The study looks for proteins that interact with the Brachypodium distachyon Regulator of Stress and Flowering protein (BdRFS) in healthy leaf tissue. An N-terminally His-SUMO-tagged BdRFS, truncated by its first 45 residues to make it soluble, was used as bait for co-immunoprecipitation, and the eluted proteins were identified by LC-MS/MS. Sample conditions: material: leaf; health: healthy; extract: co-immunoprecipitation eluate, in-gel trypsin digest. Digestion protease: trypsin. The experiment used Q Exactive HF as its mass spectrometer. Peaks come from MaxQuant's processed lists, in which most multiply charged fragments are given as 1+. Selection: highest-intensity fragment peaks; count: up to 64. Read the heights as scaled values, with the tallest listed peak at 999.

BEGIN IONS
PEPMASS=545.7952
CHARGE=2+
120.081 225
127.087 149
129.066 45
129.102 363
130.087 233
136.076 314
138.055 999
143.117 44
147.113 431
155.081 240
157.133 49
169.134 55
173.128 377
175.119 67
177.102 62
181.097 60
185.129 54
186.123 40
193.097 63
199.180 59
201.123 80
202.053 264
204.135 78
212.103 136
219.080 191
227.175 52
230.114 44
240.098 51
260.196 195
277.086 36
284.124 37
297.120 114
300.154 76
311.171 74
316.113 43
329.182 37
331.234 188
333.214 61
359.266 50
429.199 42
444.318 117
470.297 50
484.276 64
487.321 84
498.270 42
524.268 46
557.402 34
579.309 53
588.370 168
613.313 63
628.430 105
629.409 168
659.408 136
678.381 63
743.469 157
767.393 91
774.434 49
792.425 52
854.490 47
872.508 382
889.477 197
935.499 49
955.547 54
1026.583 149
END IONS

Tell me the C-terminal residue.
The residue is lysine (K).

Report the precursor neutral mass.
The neutral mass is 1089.576 Da, from (m/z − 1.00728) × 2.

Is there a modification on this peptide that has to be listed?
Yes, as follows: oxidation on M2.

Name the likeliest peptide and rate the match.
AM[Oxidation]EDALLAIK
Estimated confidence: firm, 99%
Next best: none found

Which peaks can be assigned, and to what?
- 147.11: y1+ +K
- 260.20: y2+ +I
- 331.23: y3+ +A
- 444.32: y4+ +L
- 557.40: y5+ +L
- 743.47: y7+ +DA
- 872.51: y8+ +E
- 219.08: b2+ +AM[Oxidation]
- 129.10: y1-H2O+
- 130.09: y1-NH3+
- 854.49: y8-H2O+
- 955.55: y9-CH4SO+
- 155.08: b2-CH4SO+
- 284.12: b3-CH4SO+
- 767.39: b8-CH4SO+
- 300.15: int(DAL)
- 316.11: int(EDA)
- 429.20: int(EDAL)

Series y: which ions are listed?
y1, y2, y3, y4, y5, y7 and y8.

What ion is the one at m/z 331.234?
The identity of the m/z 331.234 peak is y3+: the last 3 residues (AIK), charge 1+.

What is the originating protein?
Isocitrate lyase (LOC100833450, I1IX27), residues 266 to 275.